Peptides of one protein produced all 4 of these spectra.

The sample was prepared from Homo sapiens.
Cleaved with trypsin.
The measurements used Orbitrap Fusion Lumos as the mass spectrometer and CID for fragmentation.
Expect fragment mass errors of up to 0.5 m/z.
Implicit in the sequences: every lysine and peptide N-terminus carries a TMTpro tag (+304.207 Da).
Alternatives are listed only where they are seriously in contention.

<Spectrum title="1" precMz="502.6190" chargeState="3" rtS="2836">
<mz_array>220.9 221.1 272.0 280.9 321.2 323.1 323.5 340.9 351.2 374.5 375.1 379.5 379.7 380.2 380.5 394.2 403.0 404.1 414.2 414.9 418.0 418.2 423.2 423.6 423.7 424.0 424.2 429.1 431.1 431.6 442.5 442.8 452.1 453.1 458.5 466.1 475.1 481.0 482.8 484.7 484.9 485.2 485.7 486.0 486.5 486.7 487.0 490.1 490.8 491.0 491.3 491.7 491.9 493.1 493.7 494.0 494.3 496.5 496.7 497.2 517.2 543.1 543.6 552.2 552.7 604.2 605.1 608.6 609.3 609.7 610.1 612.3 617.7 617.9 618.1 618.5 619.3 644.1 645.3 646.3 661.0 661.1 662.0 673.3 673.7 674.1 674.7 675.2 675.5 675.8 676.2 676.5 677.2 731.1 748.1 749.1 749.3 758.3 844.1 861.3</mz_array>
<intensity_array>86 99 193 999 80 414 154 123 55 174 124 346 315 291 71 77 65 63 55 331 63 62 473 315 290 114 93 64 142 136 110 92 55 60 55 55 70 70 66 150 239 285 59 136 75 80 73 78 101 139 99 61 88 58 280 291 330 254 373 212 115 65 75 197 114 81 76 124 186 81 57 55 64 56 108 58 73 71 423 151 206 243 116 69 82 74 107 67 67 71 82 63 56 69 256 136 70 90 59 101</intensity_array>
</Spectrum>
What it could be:
* IVQISGNSMPR: 0.99
Ions assigned: 423.2: b5^2, 645.3: b3, 496.7: precursor-18^3, 379.7: b4^2, 661.1: y6, 552.2: b8^2, 272.0: y2, 374.5: y7^2, 646.3: b3 13C, 431.1: y8^2, 662.0: y6 13C, 517.2: b2, 861.3: y8, 442.8: b6-18^2, 758.3: b4, 604.2: y5, 490.1: y4, 403.0: y3, 617.7: b9^2, 418.2: b1

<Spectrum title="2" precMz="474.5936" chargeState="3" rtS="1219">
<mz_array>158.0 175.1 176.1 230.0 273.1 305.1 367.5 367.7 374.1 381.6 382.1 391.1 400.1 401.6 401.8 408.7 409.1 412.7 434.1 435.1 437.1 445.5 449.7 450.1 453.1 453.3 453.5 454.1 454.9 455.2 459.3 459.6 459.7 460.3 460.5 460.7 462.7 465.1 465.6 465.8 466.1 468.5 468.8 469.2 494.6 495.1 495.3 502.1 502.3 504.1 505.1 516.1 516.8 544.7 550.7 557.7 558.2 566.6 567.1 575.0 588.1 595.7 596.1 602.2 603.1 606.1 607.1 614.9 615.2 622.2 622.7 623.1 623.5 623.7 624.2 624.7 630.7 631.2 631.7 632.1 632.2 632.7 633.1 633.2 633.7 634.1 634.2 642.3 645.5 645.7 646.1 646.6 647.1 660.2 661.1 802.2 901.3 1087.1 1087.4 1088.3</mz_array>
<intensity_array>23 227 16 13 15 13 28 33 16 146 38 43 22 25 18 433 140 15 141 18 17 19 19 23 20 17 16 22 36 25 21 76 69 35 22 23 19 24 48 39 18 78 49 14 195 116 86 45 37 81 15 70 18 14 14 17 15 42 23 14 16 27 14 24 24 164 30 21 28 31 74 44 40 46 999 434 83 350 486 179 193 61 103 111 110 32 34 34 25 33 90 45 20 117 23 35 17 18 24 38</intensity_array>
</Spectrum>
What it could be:
* EGDRGVITDR: 0.99
Ions assigned: 624.2: b9^2, 408.7: y7^2, 175.1: y1, 494.6: y9^2, 606.1: b3, 381.6: b4^2, 434.1: b1, 660.2: y6, 504.1: y4, 459.6: b6^2, 516.1: b7^2, 391.1: y3, 642.3: y6-18, 607.1: b3 13C, 661.1: y6 13C, 158.0: y1-17, 435.1: b1 13C, 505.1: y4 13C

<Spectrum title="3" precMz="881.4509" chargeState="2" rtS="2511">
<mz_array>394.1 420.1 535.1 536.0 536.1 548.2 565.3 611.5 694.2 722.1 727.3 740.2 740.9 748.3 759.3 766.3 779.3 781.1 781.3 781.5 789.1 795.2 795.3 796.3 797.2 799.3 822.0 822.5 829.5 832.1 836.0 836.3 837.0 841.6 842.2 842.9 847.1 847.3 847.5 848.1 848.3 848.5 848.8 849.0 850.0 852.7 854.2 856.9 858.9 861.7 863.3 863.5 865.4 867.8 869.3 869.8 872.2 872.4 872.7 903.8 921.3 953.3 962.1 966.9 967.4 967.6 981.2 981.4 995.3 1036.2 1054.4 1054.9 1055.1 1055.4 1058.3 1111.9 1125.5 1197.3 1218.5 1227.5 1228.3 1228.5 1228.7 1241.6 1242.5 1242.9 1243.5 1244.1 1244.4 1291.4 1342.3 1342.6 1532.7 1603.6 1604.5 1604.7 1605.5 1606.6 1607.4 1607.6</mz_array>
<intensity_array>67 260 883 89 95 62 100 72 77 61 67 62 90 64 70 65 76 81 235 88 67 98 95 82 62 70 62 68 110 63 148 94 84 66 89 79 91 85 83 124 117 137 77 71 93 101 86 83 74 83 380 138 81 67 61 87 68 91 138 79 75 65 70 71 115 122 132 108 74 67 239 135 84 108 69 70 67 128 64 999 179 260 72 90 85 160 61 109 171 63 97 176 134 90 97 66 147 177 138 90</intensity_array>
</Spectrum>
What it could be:
* DDPYWSENK: 0.98
Ions assigned: 1227.5: y7, 535.1: b2, 420.1: b1, 781.3: y4, 1228.3: y7 13C, 1342.6: y8, 981.2: b5, 1197.3: b7, 967.4: y5, 565.3: y2, 795.2: b4, 872.4: precursor-18^2, 536.0: b2 13C, 694.2: y3, 548.2: y2-17

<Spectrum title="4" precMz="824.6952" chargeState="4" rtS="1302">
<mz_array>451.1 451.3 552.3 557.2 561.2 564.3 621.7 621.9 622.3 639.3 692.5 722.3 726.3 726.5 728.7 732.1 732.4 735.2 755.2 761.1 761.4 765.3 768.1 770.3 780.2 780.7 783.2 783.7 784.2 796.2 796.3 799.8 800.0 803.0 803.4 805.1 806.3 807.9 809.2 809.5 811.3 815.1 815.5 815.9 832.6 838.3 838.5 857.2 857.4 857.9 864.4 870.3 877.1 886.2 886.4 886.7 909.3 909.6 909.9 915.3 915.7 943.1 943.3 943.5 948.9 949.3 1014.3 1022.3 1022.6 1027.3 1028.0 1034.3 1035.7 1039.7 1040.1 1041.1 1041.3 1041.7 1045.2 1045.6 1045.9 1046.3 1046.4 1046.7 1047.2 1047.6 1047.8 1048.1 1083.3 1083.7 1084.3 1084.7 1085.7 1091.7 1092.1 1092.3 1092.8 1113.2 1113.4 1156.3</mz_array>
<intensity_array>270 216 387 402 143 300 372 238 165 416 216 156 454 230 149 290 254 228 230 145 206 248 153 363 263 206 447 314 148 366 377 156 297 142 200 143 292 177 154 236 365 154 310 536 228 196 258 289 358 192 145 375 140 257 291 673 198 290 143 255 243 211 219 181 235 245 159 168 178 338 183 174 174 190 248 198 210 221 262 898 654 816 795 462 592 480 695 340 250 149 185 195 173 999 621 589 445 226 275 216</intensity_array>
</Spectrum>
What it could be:
* TSSKDDKGSTSSTSGSSGSSTK: 0.99
Ions assigned: 1047.8: b12^2, 886.7: b19^3, 726.3: y4, 783.2: y5 or y14^2, 639.3: y3, 552.3: y2, 870.3: y6, 621.7: b6^2, 811.3: y15^2, 1027.3: y16^2, 564.3: b5^2, 451.1: y1, 765.3: y5-18

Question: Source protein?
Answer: SAFB-like transcription modulator (SLTM, Q9NWH9).

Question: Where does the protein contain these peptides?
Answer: TSSKDDKGSTSSTSGSSGSSTK (363-384), DDPYWSENK (737-745), EGDRGVITDR (931-940), IVQISGNSMPR (1007-1017).

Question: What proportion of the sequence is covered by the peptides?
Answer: 5% of the protein: 52 of 1034 residues.